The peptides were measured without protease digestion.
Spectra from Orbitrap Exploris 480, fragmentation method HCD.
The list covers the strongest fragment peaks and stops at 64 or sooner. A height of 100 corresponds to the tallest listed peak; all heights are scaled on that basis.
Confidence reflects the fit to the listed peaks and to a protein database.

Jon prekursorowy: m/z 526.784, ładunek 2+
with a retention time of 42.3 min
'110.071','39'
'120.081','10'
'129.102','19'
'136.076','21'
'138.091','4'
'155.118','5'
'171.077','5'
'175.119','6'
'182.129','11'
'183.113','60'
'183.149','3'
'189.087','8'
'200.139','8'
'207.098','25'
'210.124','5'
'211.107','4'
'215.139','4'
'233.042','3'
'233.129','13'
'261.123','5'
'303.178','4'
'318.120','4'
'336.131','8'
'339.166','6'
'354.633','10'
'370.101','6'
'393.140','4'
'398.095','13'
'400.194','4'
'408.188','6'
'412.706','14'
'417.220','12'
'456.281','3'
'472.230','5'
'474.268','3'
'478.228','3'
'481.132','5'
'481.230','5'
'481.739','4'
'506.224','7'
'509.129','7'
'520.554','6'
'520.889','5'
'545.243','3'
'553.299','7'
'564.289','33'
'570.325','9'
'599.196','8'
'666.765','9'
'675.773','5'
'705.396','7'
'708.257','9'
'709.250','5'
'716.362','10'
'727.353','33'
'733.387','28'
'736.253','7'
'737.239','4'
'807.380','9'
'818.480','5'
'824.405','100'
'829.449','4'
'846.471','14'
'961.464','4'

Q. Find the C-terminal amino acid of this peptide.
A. That is serine (S).

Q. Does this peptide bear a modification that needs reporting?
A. No modification to report.

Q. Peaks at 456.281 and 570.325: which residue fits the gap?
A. Taking the difference yields 114.044, in agreement with asparagine (N), residue mass 114.043.

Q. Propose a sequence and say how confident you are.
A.
1) KVLDNYLTS (0.99)

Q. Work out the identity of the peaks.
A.
ion	m/z
y2	207.098
b4	456.281
b5	570.325
b6	733.387
b7	846.471
b8²⁺	474.268
y2-H2O	189.087
b5-NH3	553.299
b6-NH3	716.362
b7-NH3	829.449
a6	705.396
a7	818.480
Y immonium	136.076